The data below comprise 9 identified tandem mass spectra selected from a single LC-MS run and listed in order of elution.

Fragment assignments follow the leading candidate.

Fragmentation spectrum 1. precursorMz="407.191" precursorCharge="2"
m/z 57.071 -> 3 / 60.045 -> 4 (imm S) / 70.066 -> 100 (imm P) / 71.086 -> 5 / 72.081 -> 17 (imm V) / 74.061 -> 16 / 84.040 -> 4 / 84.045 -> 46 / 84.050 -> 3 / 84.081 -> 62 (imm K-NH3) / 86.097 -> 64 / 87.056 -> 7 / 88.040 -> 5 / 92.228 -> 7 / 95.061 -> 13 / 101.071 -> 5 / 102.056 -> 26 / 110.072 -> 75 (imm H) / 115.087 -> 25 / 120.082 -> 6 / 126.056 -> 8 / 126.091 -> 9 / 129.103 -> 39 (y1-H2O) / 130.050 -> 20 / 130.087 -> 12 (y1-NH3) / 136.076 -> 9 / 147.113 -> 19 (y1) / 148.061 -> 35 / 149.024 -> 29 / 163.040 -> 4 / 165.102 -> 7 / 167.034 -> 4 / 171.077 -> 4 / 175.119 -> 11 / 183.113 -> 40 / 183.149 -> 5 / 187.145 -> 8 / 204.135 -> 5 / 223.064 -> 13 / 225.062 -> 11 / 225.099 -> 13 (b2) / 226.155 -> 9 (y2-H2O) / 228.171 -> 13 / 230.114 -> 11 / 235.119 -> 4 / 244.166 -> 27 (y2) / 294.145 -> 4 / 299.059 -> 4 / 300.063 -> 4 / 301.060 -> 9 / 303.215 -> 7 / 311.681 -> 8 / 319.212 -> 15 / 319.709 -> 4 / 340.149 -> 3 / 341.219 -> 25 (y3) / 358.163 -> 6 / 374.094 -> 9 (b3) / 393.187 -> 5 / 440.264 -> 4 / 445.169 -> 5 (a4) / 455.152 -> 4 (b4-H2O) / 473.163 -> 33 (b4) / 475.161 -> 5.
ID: HSC[+45.9877]VPPK
ID confidence: probable, 90%
Protein match: Hemolectin (Hml, Q9U5D0)
Observed mass: 812.367 Da

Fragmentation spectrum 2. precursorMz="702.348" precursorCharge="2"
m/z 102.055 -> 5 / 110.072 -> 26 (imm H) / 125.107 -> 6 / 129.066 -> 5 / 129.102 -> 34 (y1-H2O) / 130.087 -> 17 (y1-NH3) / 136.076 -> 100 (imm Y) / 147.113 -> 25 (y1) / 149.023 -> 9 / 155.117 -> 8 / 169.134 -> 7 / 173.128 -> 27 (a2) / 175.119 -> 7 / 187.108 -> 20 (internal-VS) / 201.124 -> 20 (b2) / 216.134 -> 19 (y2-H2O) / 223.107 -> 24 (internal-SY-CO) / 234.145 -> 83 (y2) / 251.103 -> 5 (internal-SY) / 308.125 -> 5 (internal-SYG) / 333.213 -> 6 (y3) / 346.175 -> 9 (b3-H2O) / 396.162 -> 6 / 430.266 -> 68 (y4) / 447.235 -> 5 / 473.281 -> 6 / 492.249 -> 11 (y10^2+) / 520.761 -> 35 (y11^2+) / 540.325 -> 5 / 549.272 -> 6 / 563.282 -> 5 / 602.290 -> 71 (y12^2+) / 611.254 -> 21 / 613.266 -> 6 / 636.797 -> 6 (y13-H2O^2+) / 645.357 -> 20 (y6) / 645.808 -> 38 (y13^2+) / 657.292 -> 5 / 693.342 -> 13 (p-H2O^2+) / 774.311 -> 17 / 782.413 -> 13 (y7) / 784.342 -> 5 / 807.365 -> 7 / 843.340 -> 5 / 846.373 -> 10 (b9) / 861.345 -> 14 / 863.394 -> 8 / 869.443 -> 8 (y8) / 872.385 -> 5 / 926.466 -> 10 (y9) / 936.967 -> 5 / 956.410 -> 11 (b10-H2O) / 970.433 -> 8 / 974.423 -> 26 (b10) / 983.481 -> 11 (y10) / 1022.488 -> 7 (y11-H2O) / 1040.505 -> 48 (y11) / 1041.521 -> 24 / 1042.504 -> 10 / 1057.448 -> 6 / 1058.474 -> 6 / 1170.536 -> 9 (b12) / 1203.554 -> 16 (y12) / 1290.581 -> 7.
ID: LSYGGGSHSQPVSK
ID confidence: confident, 99%
Mods: none
Elemental formula: C60H94N18O21
Explained intensity: 78%
Backbone bonds with an ion: 13 of 13
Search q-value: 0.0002
Protein match: BcDNA.GH07269 (Dmel\CG31705, Q9VKG4)
Observed mass: 1402.681 Da
Order not fixed by the main ion series: none

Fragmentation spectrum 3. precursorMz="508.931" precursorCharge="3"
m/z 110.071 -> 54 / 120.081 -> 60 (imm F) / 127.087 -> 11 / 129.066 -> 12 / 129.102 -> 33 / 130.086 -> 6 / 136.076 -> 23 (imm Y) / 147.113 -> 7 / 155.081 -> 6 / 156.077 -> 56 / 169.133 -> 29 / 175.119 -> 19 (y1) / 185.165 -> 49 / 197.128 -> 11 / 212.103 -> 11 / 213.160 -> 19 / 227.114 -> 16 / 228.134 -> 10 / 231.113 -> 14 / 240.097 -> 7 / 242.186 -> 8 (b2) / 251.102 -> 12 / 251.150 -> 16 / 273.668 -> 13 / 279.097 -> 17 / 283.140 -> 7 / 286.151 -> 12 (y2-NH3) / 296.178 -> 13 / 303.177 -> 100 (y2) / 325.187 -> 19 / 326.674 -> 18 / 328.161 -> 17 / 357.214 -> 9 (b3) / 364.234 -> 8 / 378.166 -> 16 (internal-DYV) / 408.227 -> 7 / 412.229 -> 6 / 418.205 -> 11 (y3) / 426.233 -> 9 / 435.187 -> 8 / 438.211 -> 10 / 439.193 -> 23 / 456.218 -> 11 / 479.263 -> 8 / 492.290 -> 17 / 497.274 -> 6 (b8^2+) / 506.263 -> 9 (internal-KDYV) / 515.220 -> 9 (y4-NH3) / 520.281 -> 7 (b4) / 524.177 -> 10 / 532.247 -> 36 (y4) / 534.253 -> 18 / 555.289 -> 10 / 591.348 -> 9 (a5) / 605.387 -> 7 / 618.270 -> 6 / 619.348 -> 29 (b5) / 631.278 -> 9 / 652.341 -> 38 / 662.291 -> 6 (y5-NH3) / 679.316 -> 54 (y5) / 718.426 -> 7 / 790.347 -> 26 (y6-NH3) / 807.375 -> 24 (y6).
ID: LKDYVVQFNDQR
ID confidence: confident, 99%
Mods: none
Elemental formula: C68H105N19O21
Explained intensity: 41%
Backbone bonds with an ion: 10 of 11
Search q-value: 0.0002
Protein match: Sulfhydryl oxidase (Qsox1, Q7JQR3)
Observed mass: 1523.771 Da
Order not fixed by the main ion series: L1-K2

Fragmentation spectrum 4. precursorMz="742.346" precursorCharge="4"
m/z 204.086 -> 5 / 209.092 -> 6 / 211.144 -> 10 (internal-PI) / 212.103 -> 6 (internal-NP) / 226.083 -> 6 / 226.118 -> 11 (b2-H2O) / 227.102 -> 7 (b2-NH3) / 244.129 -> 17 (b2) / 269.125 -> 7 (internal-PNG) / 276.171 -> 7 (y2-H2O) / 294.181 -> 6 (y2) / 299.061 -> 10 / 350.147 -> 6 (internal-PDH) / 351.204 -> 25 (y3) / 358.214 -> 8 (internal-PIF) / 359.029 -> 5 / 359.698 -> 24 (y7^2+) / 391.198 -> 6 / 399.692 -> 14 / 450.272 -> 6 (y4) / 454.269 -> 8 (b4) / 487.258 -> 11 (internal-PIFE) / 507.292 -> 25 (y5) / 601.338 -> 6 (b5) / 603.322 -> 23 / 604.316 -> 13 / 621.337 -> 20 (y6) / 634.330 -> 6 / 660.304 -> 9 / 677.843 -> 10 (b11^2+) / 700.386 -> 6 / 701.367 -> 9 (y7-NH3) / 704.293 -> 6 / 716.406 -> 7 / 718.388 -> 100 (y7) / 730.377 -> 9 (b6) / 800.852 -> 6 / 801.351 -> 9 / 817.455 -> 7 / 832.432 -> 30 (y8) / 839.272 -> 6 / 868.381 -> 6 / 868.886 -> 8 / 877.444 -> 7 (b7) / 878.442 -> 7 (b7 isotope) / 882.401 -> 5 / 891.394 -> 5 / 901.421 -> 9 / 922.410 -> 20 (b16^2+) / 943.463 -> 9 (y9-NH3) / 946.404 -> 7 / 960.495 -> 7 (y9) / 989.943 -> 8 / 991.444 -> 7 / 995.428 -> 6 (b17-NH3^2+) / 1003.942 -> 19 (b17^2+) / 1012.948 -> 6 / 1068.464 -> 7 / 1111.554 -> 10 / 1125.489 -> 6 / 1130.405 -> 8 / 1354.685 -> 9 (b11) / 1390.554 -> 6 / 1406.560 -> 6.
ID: KDPIFEFKPDHPEGC[+45.9877]GYQNPNGVGFK
ID confidence: probable, 90%
Protein match: Phenoloxidase-activating factor 2 (Sph35, Q86PE8)
Observed mass: 2965.355 Da

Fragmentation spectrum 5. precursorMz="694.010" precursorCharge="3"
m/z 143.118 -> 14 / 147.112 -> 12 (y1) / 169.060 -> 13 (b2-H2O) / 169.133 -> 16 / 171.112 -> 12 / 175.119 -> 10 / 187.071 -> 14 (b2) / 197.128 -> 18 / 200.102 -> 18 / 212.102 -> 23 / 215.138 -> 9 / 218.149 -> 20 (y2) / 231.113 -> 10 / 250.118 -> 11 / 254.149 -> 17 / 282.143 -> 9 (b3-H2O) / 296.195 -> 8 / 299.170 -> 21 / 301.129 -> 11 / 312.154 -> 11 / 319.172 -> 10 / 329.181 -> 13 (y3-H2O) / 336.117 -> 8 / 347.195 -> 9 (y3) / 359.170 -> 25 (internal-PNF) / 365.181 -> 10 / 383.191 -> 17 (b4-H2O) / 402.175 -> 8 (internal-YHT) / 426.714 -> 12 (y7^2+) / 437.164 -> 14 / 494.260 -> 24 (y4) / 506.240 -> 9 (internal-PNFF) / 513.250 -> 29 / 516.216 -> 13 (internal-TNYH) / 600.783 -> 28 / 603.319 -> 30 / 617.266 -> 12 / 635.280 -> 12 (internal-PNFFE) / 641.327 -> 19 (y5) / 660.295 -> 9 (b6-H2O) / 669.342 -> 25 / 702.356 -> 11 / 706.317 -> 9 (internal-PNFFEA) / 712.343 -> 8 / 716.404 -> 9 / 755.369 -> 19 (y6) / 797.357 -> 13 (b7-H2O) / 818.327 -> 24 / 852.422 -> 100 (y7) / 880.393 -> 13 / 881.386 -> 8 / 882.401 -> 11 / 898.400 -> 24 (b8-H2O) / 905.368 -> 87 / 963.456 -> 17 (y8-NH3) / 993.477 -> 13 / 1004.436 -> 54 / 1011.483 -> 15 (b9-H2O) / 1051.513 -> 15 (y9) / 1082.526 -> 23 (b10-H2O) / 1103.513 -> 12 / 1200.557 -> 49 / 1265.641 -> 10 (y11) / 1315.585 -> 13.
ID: EGITNYHTIAQPNFFEAK
ID confidence: confident, 99%
Mods: none
Elemental formula: C95H138N24O29
Explained intensity: 41%
Backbone bonds with an ion: 10 of 17
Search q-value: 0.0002
Protein match: Tiggrin (Tig, Q9VMD9)
Observed mass: 2079.008 Da
Order not fixed by the main ion series: E1-G2, I3-H7, T8-I9, A10-Q11

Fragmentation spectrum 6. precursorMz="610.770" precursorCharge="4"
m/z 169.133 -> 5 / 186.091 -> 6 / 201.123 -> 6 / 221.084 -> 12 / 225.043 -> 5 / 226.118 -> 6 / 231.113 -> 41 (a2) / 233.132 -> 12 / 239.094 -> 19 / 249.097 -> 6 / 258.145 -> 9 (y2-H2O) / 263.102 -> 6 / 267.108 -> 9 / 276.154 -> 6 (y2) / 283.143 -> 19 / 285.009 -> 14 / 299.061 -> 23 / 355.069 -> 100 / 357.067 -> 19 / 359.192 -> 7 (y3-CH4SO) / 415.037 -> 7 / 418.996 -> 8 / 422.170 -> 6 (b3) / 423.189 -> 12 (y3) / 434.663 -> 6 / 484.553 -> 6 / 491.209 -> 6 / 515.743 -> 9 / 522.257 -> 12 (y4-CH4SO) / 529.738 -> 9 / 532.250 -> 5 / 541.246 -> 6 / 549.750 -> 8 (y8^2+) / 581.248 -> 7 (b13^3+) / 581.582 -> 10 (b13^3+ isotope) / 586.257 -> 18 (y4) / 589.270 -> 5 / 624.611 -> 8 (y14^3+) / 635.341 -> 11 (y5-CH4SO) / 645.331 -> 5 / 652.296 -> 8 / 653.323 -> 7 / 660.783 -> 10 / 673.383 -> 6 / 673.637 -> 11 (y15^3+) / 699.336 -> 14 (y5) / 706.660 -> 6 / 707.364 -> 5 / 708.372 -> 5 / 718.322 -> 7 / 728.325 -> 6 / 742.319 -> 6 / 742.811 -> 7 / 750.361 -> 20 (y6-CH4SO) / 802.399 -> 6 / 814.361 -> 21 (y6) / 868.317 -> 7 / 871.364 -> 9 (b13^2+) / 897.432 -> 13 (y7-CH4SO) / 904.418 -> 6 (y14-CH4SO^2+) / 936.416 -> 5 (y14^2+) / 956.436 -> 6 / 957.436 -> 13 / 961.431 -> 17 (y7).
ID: [-17.0265]-QFYFDKEHYTHFDLYM[+15.9949]EK
ID confidence: confident, 99%
Mods: cyclisation to pyroglutamate on the N-terminus and oxidation on M16
Elemental formula: C116H150N24O33S
Explained intensity: 38%
Backbone bonds with an ion: 9 of 17
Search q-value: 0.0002
Protein match: Larval serum protein 1 alpha chain (Lsp1alpha, P11995)
Observed mass: 2439.051 Da
Order not fixed by the main ion series: Q1-Y3, D5-T10, E17-K18

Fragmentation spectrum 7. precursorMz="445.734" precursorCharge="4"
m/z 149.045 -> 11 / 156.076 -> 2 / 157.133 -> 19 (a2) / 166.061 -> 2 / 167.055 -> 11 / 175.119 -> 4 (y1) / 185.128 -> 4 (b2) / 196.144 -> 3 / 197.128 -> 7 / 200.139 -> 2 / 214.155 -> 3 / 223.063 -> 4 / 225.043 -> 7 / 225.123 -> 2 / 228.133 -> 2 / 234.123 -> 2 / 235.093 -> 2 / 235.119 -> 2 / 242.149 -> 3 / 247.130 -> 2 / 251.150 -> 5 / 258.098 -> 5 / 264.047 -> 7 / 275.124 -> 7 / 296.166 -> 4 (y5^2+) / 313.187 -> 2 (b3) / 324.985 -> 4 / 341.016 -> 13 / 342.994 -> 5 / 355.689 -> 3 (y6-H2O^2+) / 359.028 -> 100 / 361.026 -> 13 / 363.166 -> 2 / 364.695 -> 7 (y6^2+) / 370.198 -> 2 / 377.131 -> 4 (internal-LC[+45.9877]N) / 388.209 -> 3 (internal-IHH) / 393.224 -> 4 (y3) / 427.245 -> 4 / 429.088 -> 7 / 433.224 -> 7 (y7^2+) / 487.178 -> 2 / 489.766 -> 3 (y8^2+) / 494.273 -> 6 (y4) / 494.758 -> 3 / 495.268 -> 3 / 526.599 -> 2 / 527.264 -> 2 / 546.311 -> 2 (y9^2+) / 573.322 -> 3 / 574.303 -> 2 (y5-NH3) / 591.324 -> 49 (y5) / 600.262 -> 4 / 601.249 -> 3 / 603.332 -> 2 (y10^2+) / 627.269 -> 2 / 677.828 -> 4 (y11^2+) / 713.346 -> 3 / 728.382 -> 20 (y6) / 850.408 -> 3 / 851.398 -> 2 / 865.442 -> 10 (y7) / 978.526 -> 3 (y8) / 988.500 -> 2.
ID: ALQLC[+45.9877]NIIHHPTFAR
ID confidence: probable, 90%
Protein match: Hemolectin (Hml, Q9U5D0)
Observed mass: 1778.907 Da

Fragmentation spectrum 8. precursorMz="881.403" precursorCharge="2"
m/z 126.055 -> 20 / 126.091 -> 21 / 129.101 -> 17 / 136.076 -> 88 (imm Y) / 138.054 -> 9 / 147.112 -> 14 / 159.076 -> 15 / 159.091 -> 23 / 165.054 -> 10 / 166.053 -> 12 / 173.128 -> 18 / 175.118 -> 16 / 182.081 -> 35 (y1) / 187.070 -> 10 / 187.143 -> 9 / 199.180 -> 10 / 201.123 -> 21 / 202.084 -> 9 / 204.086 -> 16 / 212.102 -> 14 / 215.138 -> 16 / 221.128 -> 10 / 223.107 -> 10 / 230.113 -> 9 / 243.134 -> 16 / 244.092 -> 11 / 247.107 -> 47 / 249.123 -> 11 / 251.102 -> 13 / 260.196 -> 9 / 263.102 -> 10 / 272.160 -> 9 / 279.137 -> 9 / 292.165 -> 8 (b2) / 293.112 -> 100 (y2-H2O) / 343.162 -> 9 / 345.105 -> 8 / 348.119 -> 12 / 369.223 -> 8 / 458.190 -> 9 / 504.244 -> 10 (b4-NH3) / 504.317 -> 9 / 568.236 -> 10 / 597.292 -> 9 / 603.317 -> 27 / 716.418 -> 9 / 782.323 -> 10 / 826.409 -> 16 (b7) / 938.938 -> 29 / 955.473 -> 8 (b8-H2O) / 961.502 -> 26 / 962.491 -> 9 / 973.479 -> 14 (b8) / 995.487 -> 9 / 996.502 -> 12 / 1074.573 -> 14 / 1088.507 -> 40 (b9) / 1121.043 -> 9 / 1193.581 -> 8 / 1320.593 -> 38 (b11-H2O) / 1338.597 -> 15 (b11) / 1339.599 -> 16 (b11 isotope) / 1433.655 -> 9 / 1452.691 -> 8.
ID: KYTQFGTFDYSIEY
ID confidence: probable, 90%
Mods: none
Elemental formula: C84H112N16O26
Explained intensity: 36%
Backbone bonds with an ion: 6 of 13
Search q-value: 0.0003
Protein match: Larval serum protein 1 gamma chain (Lsp1gamma, P11997)
Observed mass: 1760.791 Da
Order not fixed by the main ion series: K1-Y2, T3-T7, Y10-S11, I12-E13

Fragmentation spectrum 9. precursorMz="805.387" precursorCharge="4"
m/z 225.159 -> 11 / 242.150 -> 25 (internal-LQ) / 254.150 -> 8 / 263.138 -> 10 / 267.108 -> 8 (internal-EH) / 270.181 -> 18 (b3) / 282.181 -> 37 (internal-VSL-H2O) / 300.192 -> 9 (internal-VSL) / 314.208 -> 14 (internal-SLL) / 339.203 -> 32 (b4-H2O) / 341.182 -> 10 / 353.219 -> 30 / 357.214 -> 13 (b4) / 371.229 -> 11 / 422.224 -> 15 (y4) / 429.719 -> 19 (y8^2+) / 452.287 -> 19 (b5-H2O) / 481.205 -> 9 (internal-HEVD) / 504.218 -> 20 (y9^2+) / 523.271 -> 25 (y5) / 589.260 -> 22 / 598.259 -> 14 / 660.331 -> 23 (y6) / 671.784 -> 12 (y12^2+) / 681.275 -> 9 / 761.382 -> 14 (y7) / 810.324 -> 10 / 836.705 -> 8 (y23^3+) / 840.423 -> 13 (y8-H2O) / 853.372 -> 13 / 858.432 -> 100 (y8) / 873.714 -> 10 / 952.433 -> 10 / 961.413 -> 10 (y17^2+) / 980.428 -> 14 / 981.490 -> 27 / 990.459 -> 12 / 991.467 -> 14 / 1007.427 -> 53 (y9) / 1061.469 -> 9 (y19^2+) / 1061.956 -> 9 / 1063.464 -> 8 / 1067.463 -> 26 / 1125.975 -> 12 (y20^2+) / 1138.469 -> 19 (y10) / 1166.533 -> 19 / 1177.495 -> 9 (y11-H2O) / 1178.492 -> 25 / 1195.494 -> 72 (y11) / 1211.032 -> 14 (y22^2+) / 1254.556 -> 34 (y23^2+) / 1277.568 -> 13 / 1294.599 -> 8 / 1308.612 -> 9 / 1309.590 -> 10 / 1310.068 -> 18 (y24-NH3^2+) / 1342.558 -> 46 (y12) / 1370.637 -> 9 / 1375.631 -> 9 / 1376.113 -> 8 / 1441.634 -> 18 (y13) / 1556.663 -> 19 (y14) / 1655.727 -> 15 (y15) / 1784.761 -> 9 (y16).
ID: AVVSLLQSGIEAEHEVDVFGMC[+45.9877]PTHTSTSK
ID confidence: probable, 90%
Observed mass: 3217.519 Da

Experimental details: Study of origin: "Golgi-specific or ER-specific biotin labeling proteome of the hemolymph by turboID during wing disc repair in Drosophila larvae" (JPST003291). Material from Drosophila melanogaster was analysed. Sample conditions: material: larval hemolymph; genotype: fat body Mgat2-V5-TurboID (Golgi-targeted); treatment: wing disc ablation. The protease here was trypsin. Acquisition details: instrument Q Exactive, fragmentation HCD.